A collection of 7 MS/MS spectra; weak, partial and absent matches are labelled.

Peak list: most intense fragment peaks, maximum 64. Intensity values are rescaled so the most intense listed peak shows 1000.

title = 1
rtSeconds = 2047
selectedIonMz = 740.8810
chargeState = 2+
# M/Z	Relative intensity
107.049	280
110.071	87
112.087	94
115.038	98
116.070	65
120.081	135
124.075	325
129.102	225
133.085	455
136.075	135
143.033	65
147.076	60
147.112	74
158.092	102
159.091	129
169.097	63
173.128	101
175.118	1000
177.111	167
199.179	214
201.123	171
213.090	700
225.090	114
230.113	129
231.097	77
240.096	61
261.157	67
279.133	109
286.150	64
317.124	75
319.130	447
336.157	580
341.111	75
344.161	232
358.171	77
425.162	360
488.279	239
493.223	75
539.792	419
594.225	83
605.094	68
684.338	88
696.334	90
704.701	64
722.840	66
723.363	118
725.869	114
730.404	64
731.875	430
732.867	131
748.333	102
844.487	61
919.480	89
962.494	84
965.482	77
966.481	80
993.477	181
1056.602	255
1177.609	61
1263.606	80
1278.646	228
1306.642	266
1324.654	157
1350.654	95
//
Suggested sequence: LSSDVNILELAER with a sodium ion in place of a proton (+21.982 Da) (unlocalised)
Confidence in the match: high
From protein: Vesicle-fusing ATPase (PF3D7_0303000, O77313)
Protein positions: 455-467
Protein's organism: Plasmodium falciparum
Identified fragments: y1 = 175.12, parent-H2O++ = 731.88, b4 = 425.16, b12 = 1306.64, y9 = 1056.60, y4 = 488.28, a12 = 1278.65, b9 = 993.48, b2 = 201.12, y1-NH3 = 158.09, a2 = 173.13, y12-NH3 = 1350.65, Imm-R-NH3 = 112.09, y12++ = 684.34, a9 isotope = 966.48, y11-NH3 = 1263.61, y3-NH3 = 358.17, a9 = 965.48, y6 = 730.40, y2-H2O = 286.15, b11 = 1177.61

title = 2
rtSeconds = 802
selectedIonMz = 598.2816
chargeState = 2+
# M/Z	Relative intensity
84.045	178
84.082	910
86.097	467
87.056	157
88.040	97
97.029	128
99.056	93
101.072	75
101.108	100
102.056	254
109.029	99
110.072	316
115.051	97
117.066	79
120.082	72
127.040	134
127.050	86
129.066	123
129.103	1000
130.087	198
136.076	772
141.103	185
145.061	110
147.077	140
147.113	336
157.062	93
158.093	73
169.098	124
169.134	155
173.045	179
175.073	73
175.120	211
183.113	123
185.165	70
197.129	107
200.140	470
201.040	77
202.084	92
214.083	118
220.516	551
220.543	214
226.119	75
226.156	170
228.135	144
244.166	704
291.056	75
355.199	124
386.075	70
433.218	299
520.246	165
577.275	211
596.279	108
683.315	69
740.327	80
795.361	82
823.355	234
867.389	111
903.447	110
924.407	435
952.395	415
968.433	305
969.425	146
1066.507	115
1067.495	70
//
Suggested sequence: NLTNQTEEPK with a sodium ion in place of a proton (+21.982 Da) (unlocalised)
Confidence in the match: high
From protein: Parasite-infected erythrocyte surface protein (PF3D7_0103900, Q8I2A1)
Protein positions: 469-478
Protein's organism: Plasmodium falciparum
Identified fragments: y1-H2O = 129.10, Imm-K-NH3 = 84.08, y2 = 244.17, a2 = 200.14, Imm-L/I = 86.10, a8 = 924.41, b8 = 952.40, y1 = 147.11, y8 = 968.43, Imm-E = 102.06, b7 = 823.36, y1-NH3 = 130.09, Imm-E-H2O = 84.05, y2-H2O = 226.16, a1 = 87.06, b2 = 228.14, y3-H2O = 355.20, y7 = 867.39, Imm-K = 101.11, a7 = 795.36, Imm-Q = 101.07

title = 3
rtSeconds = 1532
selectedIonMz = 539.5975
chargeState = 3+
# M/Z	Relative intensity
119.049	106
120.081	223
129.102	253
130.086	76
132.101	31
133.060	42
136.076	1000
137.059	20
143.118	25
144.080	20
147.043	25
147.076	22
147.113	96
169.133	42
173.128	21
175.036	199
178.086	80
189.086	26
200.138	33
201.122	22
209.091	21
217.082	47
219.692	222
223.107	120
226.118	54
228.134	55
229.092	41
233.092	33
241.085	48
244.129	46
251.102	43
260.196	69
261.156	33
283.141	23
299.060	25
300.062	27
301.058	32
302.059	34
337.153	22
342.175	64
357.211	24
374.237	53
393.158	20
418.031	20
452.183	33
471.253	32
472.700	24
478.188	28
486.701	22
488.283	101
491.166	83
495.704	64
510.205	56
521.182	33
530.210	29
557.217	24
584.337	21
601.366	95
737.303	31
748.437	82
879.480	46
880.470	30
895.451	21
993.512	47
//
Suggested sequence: YSEDKNMFLNNLK at M+1
Confidence in the match: very high
Chemical formula: C71H110N18O23S
From protein: HECT-type E3 ubiquitin transferase (PF3D7_0826100, Q8IB94)
Protein positions: 3717-3729
Protein's organism: Plasmodium falciparum
Identified fragments: Imm-Y = 136.08, y1-H2O = 129.10, Imm-F = 120.08, a2 = 223.11, y4 = 488.28, y1 = 147.11, y5 = 601.37, y6 = 748.44, y1-NH3 = 130.09, y2 = 260.20, internal LNN = 342.18, internal LN = 228.13, y3 = 374.24, internal SE = 217.08, y8 = 993.51, y7 = 879.48, internal DK = 244.13, b2 = 251.10, internal NN = 229.09, internal LN-CO = 200.14, b2-H2O = 233.09, y4-NH3 = 471.25, b6 = 737.30, internal SE-CO = 189.09, y3-NH3 = 357.21, y5-NH3 = 584.34, internal NMF = 393.16

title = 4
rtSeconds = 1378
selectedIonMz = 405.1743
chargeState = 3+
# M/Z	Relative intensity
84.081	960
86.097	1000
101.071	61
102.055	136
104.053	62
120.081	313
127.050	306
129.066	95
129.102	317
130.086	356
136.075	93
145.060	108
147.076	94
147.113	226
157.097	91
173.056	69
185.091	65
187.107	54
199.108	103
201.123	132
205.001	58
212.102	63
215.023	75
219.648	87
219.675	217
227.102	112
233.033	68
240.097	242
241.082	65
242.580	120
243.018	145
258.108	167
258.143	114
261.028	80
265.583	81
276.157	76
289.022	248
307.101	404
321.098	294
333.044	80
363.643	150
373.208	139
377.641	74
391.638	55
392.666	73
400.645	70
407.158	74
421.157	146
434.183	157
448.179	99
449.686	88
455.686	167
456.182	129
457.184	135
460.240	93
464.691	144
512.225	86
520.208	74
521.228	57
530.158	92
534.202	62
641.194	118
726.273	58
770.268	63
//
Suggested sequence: GDLGMEISPEK with a calcium ion in place of two protons (+37.947 Da) (unlocalised)
Confidence in the match: high
From protein: Pyruvate kinase (PF3D7_0626800, C6KTA4)
Protein positions: 280-290
Protein's organism: Plasmodium falciparum
Identified fragments: Imm-L/I = 86.10, Imm-K-NH3 = 84.08, y1-NH3 = 130.09, y1-H2O = 129.10, y1 = 147.11, y8-H2O++ = 455.69, y8++ = 464.69, y3 = 373.21, Imm-E = 102.06, b5-H2O = 456.18, b6 = 641.19, a3 = 258.14, a2 = 145.06, y4 = 460.24, y9-H2O++ = 512.23, y2 = 276.16, b2 = 173.06, Imm-M = 104.05, y9++ = 521.23, y3++ = 187.11

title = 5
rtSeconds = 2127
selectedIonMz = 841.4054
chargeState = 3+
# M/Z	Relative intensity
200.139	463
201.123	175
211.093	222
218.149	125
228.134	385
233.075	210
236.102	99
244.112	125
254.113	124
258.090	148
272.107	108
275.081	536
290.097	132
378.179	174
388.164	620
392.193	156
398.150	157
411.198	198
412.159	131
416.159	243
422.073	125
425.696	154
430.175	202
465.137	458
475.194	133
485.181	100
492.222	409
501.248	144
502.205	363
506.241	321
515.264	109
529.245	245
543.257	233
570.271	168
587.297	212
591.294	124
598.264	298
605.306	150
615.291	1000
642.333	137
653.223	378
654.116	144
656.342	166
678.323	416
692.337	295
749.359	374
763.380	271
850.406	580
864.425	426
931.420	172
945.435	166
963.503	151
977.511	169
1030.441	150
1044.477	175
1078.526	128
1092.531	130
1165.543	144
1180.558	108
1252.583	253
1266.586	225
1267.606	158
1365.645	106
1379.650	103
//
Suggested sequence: NLC(+57.02)NIPC(+71.04)SALLSSDITASVNC(+57.02)AK
Confidence in the match: moderate
Identified fragments: b5 = 615.29, b3 = 388.16, y8 = 850.41, internal C(+57.02)N = 275.08, a2 = 200.14, y6 = 678.32, y4 = 492.22, b2 = 228.13, y7 = 749.36, b4 = 502.21, b5-NH3 = 598.26, y12 = 1252.58, internal PC(+71.04)SAL = 543.26, a5 = 587.30, internal PC(+71.04)SA = 430.18, y2-NH3 = 201.12, y3 = 378.18, internal PC(+71.04)SALL = 656.34, y9 = 963.50, internal LC(+57.02)NI = 501.25, y11 = 1165.54, y4-NH3 = 475.19, internal SSD = 290.10, y10 = 1078.53, y2 = 218.15, internal PC(+71.04)-CO = 244.11, y5 = 591.29, internal PC(+71.04) = 272.11, y13 = 1365.65, b4-NH3 = 485.18

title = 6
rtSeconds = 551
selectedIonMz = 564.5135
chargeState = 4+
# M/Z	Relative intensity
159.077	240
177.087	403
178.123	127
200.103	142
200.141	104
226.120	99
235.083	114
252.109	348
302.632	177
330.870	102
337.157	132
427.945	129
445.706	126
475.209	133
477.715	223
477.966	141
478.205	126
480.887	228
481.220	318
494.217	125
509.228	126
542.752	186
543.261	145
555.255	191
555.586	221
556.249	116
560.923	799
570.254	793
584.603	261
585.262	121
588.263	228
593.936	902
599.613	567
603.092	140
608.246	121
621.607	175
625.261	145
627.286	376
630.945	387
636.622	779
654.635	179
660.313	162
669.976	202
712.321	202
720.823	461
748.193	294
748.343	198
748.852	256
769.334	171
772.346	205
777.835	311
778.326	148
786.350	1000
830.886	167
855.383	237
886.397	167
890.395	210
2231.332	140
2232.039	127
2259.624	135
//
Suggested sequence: HNNQNKPNHQNNMHAQVAAS at M+1
Confidence in the match: very high
Chemical formula: C90H140N36O31S
From protein: Eukaryotic translation initiation factor 3 subunit L (PF3D7_0612100, C6KSW5)
Protein positions: 637-656
Protein's organism: Plasmodium falciparum
Identified fragments: b13++ = 786.35, b15+++ = 593.94, b14+++ = 570.25, b16+++ = 636.62, b12++ = 720.82, y2 = 177.09, b2 = 252.11, b12+++ isotope = 481.22, b13-NH3++ = 777.84, y2-H2O = 159.08, b12+++ = 480.89, b15++ = 890.40, b12-NH3++ = 712.32, b9++ = 542.75, internal AQ = 200.10, b4 = 494.22, b5 = 608.25, b2-NH3 = 235.08

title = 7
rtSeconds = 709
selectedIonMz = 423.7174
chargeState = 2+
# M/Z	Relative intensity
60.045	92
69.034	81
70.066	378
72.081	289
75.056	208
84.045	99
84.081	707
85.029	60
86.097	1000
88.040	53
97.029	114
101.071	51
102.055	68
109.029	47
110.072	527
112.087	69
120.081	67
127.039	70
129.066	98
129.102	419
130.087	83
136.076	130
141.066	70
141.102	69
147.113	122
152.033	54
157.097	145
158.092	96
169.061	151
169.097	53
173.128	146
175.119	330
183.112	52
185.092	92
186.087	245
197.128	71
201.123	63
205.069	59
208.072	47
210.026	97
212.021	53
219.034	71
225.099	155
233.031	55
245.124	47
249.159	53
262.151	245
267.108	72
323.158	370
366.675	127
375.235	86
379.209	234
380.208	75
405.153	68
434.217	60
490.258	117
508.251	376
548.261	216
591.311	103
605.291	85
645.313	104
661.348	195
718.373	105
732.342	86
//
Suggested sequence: LSHEGFR at M+1
Confidence in the match: very high
Chemical formula: C37H56N12O11
From protein: 26S protease regulatory subunit 6A, putative (PF3D7_1130400, Q8II60)
Protein positions: 105-111
Protein's organism: Plasmodium falciparum
Identified fragments: Imm-L/I = 86.10, Imm-H = 110.07, y4 = 508.25, y5++ = 323.16, y1 = 175.12, y3 = 379.21, a2 = 173.13, y6++ = 366.68, y5 = 645.31, Imm-E-H2O = 84.05, y1-NH3 = 158.09, Imm-S = 60.05, y6 = 732.34, Imm-R-NH3 = 112.09, Imm-E = 102.06, Imm-F = 120.08, b2 = 201.12, b2-H2O = 183.11

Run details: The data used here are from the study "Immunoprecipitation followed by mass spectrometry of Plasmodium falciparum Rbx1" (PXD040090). Species of origin: Plasmodium falciparum 3D7. Interaction partners of the Plasmodium falciparum RING-box protein Rbx1 were identified by Myc-Trap immunoprecipitation from parasites episomally expressing myc-tagged PfRbx1. Wild type D10 parasites processed the same way served as the control, with three experiments each. The sample: treatment: Myc-Trap immunoprecipitation; extract: anti-Myc immunoprecipitate eluate. The protein sample was treated with trypsin for digestion. The spectra come from Q Exactive HF, and fragmentation was by HCD.